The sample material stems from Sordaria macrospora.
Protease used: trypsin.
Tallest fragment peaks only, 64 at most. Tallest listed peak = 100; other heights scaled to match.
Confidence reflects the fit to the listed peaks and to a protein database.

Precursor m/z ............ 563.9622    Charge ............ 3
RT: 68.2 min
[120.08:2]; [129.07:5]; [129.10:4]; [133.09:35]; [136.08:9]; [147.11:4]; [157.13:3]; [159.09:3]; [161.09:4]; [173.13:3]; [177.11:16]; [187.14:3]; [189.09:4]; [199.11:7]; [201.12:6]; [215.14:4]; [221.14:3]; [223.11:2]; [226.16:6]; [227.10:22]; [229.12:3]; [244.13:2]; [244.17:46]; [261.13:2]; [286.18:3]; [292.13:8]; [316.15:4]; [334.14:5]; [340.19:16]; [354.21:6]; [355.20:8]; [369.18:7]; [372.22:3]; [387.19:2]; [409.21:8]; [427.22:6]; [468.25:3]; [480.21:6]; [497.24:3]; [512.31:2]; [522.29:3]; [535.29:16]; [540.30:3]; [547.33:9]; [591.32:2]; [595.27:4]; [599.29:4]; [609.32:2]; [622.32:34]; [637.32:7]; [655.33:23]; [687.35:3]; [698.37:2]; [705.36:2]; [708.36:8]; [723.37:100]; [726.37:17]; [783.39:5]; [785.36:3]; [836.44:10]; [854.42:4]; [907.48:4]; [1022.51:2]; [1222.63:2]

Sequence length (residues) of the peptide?
16 residues long.

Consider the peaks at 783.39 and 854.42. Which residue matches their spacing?
Taking the difference yields 71.03, in agreement with alanine (A), residue mass 71.04.

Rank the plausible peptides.
GAPELSLDAITSYQPK
Confidence in the match: very strong, 99%

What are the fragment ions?
y1	147.11
y2	244.17
y3	372.22
y4	535.29
y5	622.32
y6	723.37
y7	836.44
y8	907.48
y9	1022.51
y11	1222.63
b2	129.07
b5	468.25
b8	783.39
b9	854.42
y1-18	129.10
y2-18	226.16
y3-18	354.21
y3-17	355.20
y6-18	705.36
TS-28 internal	161.09
LS-28 internal	173.13
IT-28 internal	187.14
TS internal	189.09
PE-28 internal	199.11
LS internal	201.12
IT internal	215.14
PE internal	227.10
LD internal	229.12
AIT internal	286.18
YQ internal	292.13
SLD internal	316.15
PEL internal	340.19
SLDA internal	387.19
PELS internal	427.22
TSYQ internal	480.21
PELSL internal	540.30
PELSLD internal	655.33
imm. Y	136.08

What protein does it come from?
HypA protein (SMACR_02639, A0A8S9A2Q6), residues 430 to 445.